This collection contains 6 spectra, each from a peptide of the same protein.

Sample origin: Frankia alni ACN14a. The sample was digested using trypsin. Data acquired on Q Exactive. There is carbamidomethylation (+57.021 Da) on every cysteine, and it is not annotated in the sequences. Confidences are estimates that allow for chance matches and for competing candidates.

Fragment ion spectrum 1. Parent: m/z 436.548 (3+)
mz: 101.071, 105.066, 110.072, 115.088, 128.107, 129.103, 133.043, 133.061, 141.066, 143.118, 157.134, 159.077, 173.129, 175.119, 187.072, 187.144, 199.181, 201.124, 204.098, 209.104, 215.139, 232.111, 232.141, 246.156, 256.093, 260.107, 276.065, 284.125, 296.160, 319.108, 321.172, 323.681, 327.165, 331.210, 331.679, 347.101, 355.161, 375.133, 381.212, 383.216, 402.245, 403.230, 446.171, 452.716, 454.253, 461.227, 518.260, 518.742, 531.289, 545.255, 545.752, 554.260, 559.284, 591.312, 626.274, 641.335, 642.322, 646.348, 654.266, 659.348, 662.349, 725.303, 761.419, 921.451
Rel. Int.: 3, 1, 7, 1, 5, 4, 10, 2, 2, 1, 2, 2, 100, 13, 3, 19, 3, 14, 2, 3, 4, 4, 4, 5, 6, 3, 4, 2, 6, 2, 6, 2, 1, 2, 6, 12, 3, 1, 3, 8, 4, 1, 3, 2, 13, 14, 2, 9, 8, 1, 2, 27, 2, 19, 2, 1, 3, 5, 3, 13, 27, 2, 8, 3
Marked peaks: a2 at 173.129, y6 at 662.349, y10^2 at 554.260, y5 at 591.312, y8^2 at 461.227, b2 at 201.124, y4 at 454.253, y1 at 175.119, int. ADC at 347.101, C(cam) immonium at 133.043, y9^2 at 518.742, y3 at 383.216, y7 at 761.419, H immonium at 110.072, y6^2 at 331.679, y5^2 at 296.160, y2 at 246.156, int. CV-CO at 232.111, int. DC at 276.065, int. AD at 187.072, y7^2 at 381.212, int. ADCV at 446.171, y8 at 921.451, int. AH at 209.104, int. CV at 260.107, int. AD-CO at 159.077, y8-NH3^2 at 452.716, y10-NH3^2 at 545.752, y10-H2O^2 at 545.255, int. DCV at 375.133
Top candidate: SIADCVAHAHAR
How sure: almost certain, 99%
Runners-up: n/a

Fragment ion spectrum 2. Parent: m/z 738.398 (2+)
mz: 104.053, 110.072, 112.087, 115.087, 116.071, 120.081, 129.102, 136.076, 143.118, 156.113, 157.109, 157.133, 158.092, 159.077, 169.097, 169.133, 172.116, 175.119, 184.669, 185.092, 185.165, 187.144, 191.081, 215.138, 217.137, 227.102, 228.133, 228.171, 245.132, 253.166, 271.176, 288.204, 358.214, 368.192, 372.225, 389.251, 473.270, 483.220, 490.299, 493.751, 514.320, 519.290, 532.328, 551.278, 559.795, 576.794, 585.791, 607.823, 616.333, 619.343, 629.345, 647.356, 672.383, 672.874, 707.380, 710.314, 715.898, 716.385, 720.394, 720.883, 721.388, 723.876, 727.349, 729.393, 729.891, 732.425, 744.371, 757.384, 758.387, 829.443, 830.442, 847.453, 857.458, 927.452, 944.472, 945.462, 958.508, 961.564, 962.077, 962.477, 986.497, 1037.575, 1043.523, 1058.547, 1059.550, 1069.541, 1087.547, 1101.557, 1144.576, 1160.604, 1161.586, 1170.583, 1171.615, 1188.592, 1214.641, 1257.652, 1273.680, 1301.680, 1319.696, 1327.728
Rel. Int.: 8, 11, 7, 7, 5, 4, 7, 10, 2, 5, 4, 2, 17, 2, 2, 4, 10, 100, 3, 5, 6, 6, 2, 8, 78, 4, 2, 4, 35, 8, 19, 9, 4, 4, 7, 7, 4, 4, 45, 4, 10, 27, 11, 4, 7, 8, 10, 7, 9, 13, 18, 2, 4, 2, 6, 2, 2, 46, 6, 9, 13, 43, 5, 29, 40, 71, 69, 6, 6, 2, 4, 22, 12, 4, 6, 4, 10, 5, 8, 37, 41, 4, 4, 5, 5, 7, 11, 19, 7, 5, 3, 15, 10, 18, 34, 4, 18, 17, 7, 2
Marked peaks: y1 at 175.119, a2 at 217.137, y6 at 732.425, b6 at 744.371, y4 at 490.299, b8 at 986.497, precursor-NH3^2 at 729.891, y8 at 962.477, b2 at 245.132, y10-NH3 at 1214.641, precursor-H2O^2 at 729.393, y7 at 847.453, y2-NH3 at 271.176, y9-NH3 at 1101.557, b5 at 629.345, b10 at 1188.592, a11 at 1273.680, y1-NH3 at 158.092, b11 at 1301.680, b10-H2O at 1170.583, y5 at 619.343, b7 at 857.458, b9 at 1087.547, b10-H2O^2 at 585.791, b4 at 514.320, a8 at 958.508, y10^2 at 616.333, y2 at 288.204, M immonium at 104.053, int. TL at 215.138, y10-NH3^2 at 607.823, y9^2 at 559.795, R-NH3 immonium at 112.087, y3-NH3 at 372.225, y3 at 389.251, b9-H2O at 1069.541, int. TL-CO at 187.144, y8-H2O at 944.472, b6-NH3 at 727.349, a10 at 1160.604, a9 at 1059.550, b8^2 at 493.751, y9-NH3^2 at 551.278, y4-NH3 at 473.270, b3 at 358.214, y1-H2O at 157.109, y8-NH3 at 945.462, y11-NH3 at 1327.728, y11^2 at 672.874, y7-H2O at 829.443
Top candidate: MILRDDIETTLR
How sure: almost certain, 99%
Runners-up: n/a

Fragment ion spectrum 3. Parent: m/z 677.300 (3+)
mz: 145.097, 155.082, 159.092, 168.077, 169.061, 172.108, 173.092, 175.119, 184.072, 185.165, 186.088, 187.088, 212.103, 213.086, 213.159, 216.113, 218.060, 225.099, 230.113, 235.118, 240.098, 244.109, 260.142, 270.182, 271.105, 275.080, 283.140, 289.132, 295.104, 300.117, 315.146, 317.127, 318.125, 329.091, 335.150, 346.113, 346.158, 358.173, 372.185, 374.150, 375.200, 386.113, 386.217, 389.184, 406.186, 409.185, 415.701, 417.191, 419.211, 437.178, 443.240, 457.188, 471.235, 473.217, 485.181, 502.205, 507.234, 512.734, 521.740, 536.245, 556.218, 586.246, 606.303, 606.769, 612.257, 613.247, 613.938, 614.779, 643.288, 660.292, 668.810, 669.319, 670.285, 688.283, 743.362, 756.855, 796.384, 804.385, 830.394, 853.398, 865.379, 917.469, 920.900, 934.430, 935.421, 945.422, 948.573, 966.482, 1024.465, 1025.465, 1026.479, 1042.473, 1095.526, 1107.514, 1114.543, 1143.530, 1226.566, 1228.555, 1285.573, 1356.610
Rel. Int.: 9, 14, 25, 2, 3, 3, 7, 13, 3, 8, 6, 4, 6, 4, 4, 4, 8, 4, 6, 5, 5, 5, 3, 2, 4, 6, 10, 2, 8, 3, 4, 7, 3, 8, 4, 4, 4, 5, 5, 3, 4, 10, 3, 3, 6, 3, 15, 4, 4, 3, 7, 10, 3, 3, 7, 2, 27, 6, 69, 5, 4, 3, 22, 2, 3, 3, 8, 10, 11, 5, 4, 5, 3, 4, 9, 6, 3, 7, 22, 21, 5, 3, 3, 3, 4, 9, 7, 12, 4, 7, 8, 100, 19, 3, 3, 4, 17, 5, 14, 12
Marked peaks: y9 at 1042.473, y9^2 at 521.740, y4 at 507.234, W immonium at 159.092, y5 at 606.303, y7 at 830.394, y7^2 at 415.701, b2-H2O at 155.082, y11 at 1285.573, y1 at 175.119, y12 at 1356.610, y11^2 at 643.288, y10^2 at 614.779, b3-H2O at 283.140, y8 at 945.422, y6 at 743.362, a2 at 145.097, int. GC at 218.060, int. CGV at 317.127, b2 at 173.092, int. TQ at 230.113, int. QG at 186.088, y9-H2O^2 at 512.734, y3 at 406.186, int. TQ-H2O at 212.103, int. GCG at 275.080, y14^2 at 756.855, int. GW at 244.109, y16^2 at 865.379, b4 at 358.173, y10 at 1228.555, y6^2 at 372.185, int. PDSHV at 536.245, int. SH at 225.099, int. AGW at 315.146, int. GW-CO at 216.113, int. PD at 213.086, y9-H2O at 1024.465, y2 at 335.150, int. PDSH at 437.178, y2-NH3 at 318.125, y17-NH3^2 at 920.900, int. GCGV at 374.150, int. PDS at 300.117, y8^2 at 473.217, y2^2 at 168.077
Top candidate: ATQGCGVAGWPDSHVTACR
How sure: highly likely, 90%
Runners-up: n/a
Apparently also in the isolation window: KMEIGCYQGLR [z=2] - b2 at 260.142, b3 at 389.184, y7 at 853.398, y8 at 966.482, y9 at 1095.526, y10 at 1226.566

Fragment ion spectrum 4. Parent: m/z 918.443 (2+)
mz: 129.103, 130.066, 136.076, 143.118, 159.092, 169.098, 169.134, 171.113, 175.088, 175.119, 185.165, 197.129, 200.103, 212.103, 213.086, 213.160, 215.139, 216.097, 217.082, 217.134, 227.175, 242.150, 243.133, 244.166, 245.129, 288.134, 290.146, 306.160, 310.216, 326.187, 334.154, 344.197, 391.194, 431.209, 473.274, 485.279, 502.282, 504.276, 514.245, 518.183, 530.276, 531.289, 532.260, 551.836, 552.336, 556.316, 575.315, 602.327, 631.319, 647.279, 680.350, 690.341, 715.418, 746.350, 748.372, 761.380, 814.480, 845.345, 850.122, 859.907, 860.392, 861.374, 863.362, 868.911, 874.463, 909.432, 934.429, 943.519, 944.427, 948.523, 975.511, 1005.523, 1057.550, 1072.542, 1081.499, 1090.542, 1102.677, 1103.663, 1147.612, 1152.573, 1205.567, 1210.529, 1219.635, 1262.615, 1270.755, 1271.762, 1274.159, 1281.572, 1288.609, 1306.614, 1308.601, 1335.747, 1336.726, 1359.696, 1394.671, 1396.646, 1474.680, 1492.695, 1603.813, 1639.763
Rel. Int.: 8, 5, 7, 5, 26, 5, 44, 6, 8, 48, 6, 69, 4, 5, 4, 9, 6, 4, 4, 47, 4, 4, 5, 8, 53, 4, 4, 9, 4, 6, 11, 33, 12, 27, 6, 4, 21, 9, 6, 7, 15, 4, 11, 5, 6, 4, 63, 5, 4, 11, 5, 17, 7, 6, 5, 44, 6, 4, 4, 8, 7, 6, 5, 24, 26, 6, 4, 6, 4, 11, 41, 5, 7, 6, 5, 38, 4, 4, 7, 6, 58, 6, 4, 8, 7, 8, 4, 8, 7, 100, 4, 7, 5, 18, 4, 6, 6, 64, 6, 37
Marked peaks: y12 at 1306.614, b2 at 197.129, y13 at 1492.695, y5 at 575.315, y11 at 1205.567, int. PF at 245.129, y1 at 175.119, int. PF-CO at 217.134, a2 at 169.134, y7 at 761.380, y9 at 975.511, y10 at 1090.542, y14 at 1639.763, b3 at 344.197, int. PFW at 431.209, y8 at 874.463, W immonium at 159.092, y15^2 at 868.911, a4 at 502.282, y6 at 690.341, b4 at 530.276, y3 at 391.194, int. PFWTD at 647.279, int. FW at 334.154, y4 at 504.276, int. FW-CO at 306.160, y15-H2O^2 at 859.907, y12-H2O at 1288.609, y15-NH3^2 at 860.392, b6 at 746.350, b7 at 861.374, int. TI at 215.139, precursor-H2O^2 at 909.432, y13-H2O at 1474.680, b3-H2O at 326.187, int. TD at 217.082, int. WT at 288.134, b5 at 631.319, y2 at 290.146
Top candidate: VPFWTDDTIADALTDR
How sure: almost certain, 99%
Runners-up: n/a

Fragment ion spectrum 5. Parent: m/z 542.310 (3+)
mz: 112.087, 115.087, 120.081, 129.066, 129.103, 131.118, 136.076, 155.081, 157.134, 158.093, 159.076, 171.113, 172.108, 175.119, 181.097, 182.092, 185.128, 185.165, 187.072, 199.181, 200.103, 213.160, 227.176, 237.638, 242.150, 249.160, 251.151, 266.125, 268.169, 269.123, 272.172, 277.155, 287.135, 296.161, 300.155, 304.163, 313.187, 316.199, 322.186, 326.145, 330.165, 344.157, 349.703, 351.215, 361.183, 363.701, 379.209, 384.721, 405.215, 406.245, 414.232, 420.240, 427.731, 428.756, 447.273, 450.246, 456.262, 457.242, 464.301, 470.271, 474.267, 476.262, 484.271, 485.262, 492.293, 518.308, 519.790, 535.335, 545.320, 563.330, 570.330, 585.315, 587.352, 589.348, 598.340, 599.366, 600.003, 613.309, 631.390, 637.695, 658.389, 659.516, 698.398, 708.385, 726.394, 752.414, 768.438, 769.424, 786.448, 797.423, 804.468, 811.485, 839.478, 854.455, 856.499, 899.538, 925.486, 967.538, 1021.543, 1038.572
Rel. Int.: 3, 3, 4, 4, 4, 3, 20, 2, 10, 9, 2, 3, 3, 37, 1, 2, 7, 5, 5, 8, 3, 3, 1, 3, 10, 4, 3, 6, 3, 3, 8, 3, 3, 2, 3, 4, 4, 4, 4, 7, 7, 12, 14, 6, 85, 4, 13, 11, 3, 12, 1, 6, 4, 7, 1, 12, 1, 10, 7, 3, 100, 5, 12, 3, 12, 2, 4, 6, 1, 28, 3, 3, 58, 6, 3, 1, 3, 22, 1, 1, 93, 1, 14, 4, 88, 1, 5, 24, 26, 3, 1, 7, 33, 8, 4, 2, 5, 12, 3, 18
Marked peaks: y4 at 474.267, y6 at 658.389, b7 at 726.394, y3 at 361.183, y5 at 587.352, y1 at 175.119, b8 at 839.478, b6 at 563.330, y7 at 786.448, y7-NH3 at 769.424, Y immonium at 136.076, b10 at 1038.572, a7 at 698.398, b4 at 379.209, b9^2 at 484.271, b5 at 492.293, b9 at 967.538, y3-NH3 at 344.157, y7-H2O^2 at 384.721, b3 at 242.150, int. LA-CO at 157.134, y4-NH3 at 457.242, y1-NH3 at 158.093, int. LL-CO at 199.181, int. LA at 185.128, a5 at 464.301, a8 at 811.485, b8^2 at 420.240, int. GAH at 266.125, a6 at 535.335, a4 at 351.215, y7-H2O at 768.438, int. GE at 187.072, int. YL-CO at 249.160, b10^2 at 519.790, b7-H2O at 708.385, y2 at 304.163, int. AHL at 322.186, b7^2 at 363.701, int. LQA at 313.187, int. GA at 129.066, int. HL at 251.151, int. QA-CO at 172.108, int. QA at 200.103, b2 at 171.113, y4^2 at 237.638, y2-NH3 at 287.135, y5-NH3 at 570.330, int. YL at 277.155, b10-NH3 at 1021.543, int. LGE at 300.155, int. YLQ at 405.215, R-NH3 immonium at 112.087, int. GE-CO at 159.076, y8 at 899.538, int. LL at 227.176, y4-H2O at 456.262, y3^2 at 181.097, b6-H2O at 545.320
Top candidate: IGAHLAYLQALLGER
How sure: almost certain, 99%
Runners-up: n/a

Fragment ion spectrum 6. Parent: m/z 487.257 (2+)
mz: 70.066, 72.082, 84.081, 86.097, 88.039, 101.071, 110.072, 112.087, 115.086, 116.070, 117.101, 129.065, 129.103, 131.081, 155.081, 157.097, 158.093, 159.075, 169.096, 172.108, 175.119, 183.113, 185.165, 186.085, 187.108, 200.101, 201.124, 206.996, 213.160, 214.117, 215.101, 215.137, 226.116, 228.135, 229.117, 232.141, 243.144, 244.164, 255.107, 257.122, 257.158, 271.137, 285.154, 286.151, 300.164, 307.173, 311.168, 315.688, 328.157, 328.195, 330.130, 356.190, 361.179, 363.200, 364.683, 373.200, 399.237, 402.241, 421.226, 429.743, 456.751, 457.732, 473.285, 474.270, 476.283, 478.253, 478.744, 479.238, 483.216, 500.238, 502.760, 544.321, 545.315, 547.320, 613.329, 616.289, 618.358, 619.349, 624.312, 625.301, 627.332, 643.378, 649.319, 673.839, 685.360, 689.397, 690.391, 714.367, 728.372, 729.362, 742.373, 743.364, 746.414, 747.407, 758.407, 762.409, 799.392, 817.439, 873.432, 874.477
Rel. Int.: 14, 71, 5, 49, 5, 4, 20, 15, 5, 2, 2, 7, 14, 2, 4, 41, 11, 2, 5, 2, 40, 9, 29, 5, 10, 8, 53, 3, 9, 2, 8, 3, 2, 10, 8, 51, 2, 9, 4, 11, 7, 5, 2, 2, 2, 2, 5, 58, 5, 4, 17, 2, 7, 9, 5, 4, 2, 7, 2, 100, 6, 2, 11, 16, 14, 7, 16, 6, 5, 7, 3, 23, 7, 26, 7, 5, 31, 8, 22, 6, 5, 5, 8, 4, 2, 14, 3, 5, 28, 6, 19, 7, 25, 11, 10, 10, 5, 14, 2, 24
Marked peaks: y7^2 at 429.743, y5^2 at 315.688, a2 at 201.124, y2 at 232.141, L/I immonium at 86.097, y1 at 175.119, y6-NH3 at 728.372, b6 at 742.373, precursor-NH3^2 at 478.744, y4 at 474.270, R-NH3 immonium at 112.087, y1-NH3 at 158.093, b2 at 229.117, y3 at 361.179, b4 at 500.238, precursor-H2O^2 at 478.253, b5 at 613.329, a1 at 88.039, b4-NH3 at 483.216, y6-NH3^2 at 364.683, b7 at 799.392, y6^2 at 373.200, y7-NH3^2 at 421.226, b5^2 at 307.173, int. RLE at 399.237
Top candidate: DLDRLEGR
How sure: almost certain, 99%
Runners-up: n/a
Apparently also in the isolation window: VGAGAAALSTR [z=2] - b2 at 157.097, b3 at 228.135, b4 at 285.154, b5 at 356.190, y3 at 363.200, y4 at 476.283, y5 at 547.320, y6 at 618.358, y7 at 689.397, y8 at 746.414, y10 at 874.477

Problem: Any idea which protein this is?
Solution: DUF1704 domain-containing protein (FRAAL5442, Q0REN3).

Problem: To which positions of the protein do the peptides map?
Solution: MILRDDIETTLR (1-12), IGAHLAYLQALLGER (70-84), ATQGCGVAGWPDSHVTACR (93-111), DLDRLEGR (132-139), SIADCVAHAHAR (297-308), VPFWTDDTIADALTDR (309-324).

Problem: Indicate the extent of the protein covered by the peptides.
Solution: 21% coverage, from 82 of 388 residues.